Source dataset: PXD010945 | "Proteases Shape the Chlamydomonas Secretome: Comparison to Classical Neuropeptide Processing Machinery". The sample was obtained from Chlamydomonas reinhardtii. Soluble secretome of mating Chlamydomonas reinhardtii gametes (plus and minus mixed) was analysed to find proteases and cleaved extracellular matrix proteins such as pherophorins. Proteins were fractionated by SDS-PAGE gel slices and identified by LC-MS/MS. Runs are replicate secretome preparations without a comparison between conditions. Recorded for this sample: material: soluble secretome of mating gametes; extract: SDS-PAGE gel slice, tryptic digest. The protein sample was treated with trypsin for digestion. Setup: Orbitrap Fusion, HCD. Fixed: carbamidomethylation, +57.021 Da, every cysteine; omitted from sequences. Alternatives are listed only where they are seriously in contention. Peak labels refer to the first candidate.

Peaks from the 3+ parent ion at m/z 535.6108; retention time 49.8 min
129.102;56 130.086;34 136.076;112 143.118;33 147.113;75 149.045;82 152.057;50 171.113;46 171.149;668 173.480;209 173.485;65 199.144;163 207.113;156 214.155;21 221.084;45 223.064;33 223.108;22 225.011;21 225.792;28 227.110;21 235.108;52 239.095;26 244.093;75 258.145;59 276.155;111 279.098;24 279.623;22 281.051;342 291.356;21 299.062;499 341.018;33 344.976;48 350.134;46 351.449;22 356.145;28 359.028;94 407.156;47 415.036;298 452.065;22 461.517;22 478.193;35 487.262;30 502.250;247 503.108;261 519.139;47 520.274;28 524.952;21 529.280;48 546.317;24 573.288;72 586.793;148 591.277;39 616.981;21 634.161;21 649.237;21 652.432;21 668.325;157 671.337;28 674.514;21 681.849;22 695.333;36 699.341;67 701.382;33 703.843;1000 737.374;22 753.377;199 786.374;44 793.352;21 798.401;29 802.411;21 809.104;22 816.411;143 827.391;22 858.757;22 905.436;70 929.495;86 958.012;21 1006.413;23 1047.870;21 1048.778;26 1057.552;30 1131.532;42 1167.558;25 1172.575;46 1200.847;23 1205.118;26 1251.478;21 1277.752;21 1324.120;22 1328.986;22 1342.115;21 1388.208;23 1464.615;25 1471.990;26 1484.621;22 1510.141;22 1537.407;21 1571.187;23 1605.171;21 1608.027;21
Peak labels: 147.11 y1; 276.16 y2; 502.25 y4; 573.29 y5; 701.38 y6; 816.41 y7; 929.50 y8; 1057.55 y9; 529.28 y9²⁺; 1172.58 y10; 586.79 y10²⁺; 668.33 y11²⁺; 703.84 y12²⁺; 753.38 y13²⁺; 199.14 b2; 129.10 y1-H2O; 130.09 y1-NH3; 258.15 y2-H2O; 798.40 y7-H2O; 520.27 y9-H2O²⁺; 695.33 y12-NH3²⁺; 171.15 a2; 143.12 int(VA-CO); 171.11 int(VA); 207.11 int(AY-CO); 235.11 int(AY); 244.09 int(DQ); 279.10 int(YD); 350.13 int(AYD); 356.15 int(PEE); 407.16 int(YDQ); 478.19 int(AYDQ); 136.08 imm Y
Possible sequences:
1. VVAYDQIDKAPEEK - 99%
Precursor mass error: +0.8 ppm
Backbone bonds with an ion: 12 of 13
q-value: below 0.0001
Source protein: Elongation factor Tu (CHLRE_06g259150v5, A0A2K3DML6)
Position in protein: 92-105
Measured neutral mass: 1603.811 Da